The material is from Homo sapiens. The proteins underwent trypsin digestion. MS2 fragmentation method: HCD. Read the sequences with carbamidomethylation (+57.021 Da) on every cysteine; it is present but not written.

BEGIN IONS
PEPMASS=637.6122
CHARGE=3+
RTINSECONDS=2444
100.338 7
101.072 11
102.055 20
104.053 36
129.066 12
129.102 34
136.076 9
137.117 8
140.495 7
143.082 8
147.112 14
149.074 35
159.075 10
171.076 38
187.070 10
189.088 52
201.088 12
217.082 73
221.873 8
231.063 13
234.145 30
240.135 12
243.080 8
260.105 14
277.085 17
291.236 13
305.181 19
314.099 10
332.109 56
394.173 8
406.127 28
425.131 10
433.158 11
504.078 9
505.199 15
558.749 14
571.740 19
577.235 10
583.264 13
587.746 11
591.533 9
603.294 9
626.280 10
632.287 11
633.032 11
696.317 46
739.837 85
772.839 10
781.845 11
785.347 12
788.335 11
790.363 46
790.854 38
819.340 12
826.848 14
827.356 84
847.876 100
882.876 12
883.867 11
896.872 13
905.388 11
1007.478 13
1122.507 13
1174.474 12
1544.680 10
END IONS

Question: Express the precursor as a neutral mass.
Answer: The expression (m/z − 1.00728) × 3 evaluates to 1909.815 Da.

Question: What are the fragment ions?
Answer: 147.112 y1, 234.145 y2, 305.181 y3, 603.294 y11++, 696.317 y13++, 739.837 y14++, 790.363 y15++, 847.876 y16++, 905.388 y17++, 217.082 b2, 332.109 b3, 433.158 b4, 129.102 y1-H2O, 781.845 y15-NH3++, 896.872 y17-NH3++, 314.099 b3-H2O, 189.088 a2, 159.075 internal AS, 187.070 internal GE, 201.088 internal EA, 231.063 internal DD, 102.055 E immonium

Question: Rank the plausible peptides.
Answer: TDDTSGEDNDEKEAVASK
Confidence: 99%